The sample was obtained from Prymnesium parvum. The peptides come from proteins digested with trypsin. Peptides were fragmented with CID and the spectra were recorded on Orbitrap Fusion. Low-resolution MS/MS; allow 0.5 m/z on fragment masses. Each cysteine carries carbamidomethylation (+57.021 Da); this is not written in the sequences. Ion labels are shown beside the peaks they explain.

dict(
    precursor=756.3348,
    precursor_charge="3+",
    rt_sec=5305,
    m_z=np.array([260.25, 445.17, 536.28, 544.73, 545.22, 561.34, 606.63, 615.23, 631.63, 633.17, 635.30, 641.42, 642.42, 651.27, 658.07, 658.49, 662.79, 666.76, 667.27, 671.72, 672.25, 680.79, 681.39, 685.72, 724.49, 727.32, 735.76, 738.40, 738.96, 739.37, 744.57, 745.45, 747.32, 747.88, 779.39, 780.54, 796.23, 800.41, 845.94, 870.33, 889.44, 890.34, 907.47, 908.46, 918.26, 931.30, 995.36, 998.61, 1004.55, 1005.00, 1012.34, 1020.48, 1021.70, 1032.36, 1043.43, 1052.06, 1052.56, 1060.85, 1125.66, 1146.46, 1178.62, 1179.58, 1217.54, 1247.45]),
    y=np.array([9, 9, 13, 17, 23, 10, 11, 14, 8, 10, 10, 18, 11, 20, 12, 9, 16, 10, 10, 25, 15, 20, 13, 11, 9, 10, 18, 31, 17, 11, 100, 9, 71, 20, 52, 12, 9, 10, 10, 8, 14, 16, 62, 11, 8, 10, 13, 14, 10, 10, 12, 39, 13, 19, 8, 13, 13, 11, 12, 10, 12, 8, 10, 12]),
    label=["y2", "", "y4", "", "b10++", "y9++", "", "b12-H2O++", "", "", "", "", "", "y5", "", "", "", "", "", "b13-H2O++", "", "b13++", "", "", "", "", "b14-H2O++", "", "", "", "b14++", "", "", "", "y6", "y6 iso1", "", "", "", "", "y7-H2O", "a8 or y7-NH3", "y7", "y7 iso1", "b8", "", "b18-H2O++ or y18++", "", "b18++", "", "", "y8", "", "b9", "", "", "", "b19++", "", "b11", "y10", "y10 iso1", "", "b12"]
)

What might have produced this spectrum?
{"YDHDGSGWNGGTLQQDFELK": "99%"}

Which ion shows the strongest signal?
The peak at m/z 744.57 belongs to b14++, i.e. the first 14 residues (YDHDGSGWNGGTLQ), charge 2+.